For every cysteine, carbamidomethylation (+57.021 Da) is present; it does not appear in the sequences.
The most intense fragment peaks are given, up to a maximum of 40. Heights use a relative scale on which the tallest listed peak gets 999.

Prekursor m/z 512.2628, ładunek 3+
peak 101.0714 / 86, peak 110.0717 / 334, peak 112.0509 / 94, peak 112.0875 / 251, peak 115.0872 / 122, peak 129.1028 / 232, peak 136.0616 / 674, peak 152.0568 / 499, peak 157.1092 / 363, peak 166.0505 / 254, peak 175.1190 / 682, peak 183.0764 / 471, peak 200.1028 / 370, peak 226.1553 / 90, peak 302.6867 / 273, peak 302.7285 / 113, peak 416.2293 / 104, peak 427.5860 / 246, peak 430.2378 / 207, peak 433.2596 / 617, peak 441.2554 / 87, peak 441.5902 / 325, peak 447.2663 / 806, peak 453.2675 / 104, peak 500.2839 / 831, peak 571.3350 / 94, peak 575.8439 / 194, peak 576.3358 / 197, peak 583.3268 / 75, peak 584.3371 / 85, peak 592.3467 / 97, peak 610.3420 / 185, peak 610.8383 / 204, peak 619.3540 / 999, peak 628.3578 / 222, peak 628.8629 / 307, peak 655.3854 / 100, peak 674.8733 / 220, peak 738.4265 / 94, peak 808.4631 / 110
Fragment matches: 175.12 (y_1), 500.28 (y_4), 200.10 (b_2), 157.11 (y_1-H2O), 583.33 (y_5-H3PO4), 808.46 (y_7-H3PO4), 575.84 (y_10-H3PO4++), 619.35 (y_11-H3PO4++), 183.08 (b_2-NH3), 430.24 (int SSVR), 101.07 (imm Q), 112.09 (imm R-NH3), 576.34 (y_10-H3PO4++ 13C)
Proposed peptide: AQSSVRPKT[Phospho]PVER
Certainty: 95%
Other candidates: -
PTMs: phosphorylation on T9; Molecular formula: C61H108N21O23P; Mass error: +0.1 ppm; Bond coverage: 3 of 12; Observed mass: 1533.767 Da

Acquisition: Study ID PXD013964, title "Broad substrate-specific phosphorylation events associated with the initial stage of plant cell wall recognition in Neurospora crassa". Origin (species): Neurospora crassa. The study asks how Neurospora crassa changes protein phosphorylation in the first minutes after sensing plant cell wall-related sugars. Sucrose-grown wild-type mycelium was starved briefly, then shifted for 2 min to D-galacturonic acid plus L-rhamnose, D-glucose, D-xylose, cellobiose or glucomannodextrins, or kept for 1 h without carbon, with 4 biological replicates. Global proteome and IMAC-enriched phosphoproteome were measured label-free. Experimental condition: strain: FGSC 2489; genotype: wild type; medium: Vogel's salts, pre-grown on 2% sucrose; treatment: no carbon; time: 1 hour; extract: IMAC phosphopeptide enrichment. Source instrument: Q Exactive.